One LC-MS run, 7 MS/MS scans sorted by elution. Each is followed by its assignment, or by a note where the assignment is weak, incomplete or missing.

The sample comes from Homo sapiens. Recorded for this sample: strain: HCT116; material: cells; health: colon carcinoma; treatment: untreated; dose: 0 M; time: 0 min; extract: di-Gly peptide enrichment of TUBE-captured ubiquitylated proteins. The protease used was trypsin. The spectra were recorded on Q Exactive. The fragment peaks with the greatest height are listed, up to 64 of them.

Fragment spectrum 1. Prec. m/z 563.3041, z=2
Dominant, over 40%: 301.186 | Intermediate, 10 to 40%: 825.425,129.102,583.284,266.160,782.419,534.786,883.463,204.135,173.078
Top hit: K(+114.04)TESHKPGK [fairly high]; KTESHK(+114.04)PGK [very low]
Positional isomers that this scan does not fully resolve.
Ions assigned, assuming the first: 204.135 is y2; 301.186 is y3; 782.419 is y7; 883.463 is y8; 825.425 is b6; 129.102 is y1-H2O; 266.160 is internal HK

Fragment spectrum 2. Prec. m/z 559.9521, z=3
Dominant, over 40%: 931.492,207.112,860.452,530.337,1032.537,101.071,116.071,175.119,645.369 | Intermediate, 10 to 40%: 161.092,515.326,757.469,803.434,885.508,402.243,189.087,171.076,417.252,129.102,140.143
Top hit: STQESLTAGGTDLK(+114.04)R [high]
Ions assigned: 175.119 is y1; 417.252 is y2; 530.337 is y3; 645.369 is y4; 803.434 is y6; 860.452 is y7; 931.492 is y8; 1032.537 is y9; 189.087 is b2; 171.076 is b2-H2O; 161.092 is a2; 101.071 is imm Q

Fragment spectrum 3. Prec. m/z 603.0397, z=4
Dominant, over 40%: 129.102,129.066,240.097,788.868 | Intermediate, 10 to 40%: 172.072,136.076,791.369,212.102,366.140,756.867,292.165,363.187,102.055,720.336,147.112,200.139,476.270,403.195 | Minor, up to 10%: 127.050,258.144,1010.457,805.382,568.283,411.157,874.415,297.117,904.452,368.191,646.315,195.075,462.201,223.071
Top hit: EQGNIYKPNNK(+114.04)AM(+15.99)ADELSEK [fairly high]; EQGNIYK(+114.04)PNNKAM(+15.99)ADELSEK [very low]
Positional isomers that this scan does not fully resolve.
Ions assigned, assuming the first: 147.112 is y1; 363.187 is y3; 476.270 is y4; 720.336 is y6; 791.369 is y7; 788.868 is y13 2+; 129.102 is y1-H2O; 258.144 is y2-H2O; 874.415 is y8-CH4SO; 756.867 is y13-CH4SO 2+; 240.097 is b2-H2O; 297.117 is b3-H2O; 411.157 is b4-H2O; 102.055 is a1; 568.283 is internal PNNK(+114.04); 136.076 is imm Y

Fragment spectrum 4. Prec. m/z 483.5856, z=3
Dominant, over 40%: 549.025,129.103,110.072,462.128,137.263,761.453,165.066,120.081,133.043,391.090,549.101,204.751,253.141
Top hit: C(+57.02)DDAIITK(+114.04)ASIK [medium]; C(+57.02)DDAIITKASIK(+114.04) [very low]
Positional isomers that this scan does not fully resolve.
Ions assigned, assuming the first: 761.453 is y6; 391.090 is b3; 462.128 is b4; 129.103 is y1-H2O; 133.043 is a1

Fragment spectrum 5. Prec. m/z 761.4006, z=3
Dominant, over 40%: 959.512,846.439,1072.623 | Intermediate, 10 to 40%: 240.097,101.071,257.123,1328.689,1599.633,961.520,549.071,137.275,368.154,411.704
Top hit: QQQQIEAQQQLLATK(+114.04)EQR [low]
Ions assigned: 846.439 is y6; 959.512 is y7; 1072.623 is y8; 257.123 is b2; 240.097 is b2-NH3; 368.154 is b3-NH3; 101.071 is a1

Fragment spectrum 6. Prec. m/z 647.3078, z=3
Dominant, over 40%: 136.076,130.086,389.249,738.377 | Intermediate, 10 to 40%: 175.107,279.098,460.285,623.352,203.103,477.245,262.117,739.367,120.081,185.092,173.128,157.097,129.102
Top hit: TTGFGM(+15.99)IYDSLDYAK(+114.04)K [fairly high]
Ions assigned: 389.249 is y2; 460.285 is y3; 623.352 is y4; 738.377 is y5; 203.103 is b2; 129.102 is y1-H2O; 130.086 is y1-NH3; 185.092 is b2-H2O; 175.107 is a2; 262.117 is internal GFG; 279.098 is internal YD; 477.245 is internal YAK(+114.04); 120.081 is imm F; 136.076 is imm Y

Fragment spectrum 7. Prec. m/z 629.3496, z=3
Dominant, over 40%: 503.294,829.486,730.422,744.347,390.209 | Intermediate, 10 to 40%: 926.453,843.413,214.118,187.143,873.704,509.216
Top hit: TK(+114.04)GVDEVTIVNILTNR [fairly high]
Ions assigned: 390.209 is y3; 503.294 is y4; 730.422 is y6; 829.486 is y7; 744.347 is b6; 843.413 is b7; 926.453 is b8-H2O; 214.118 is internal VN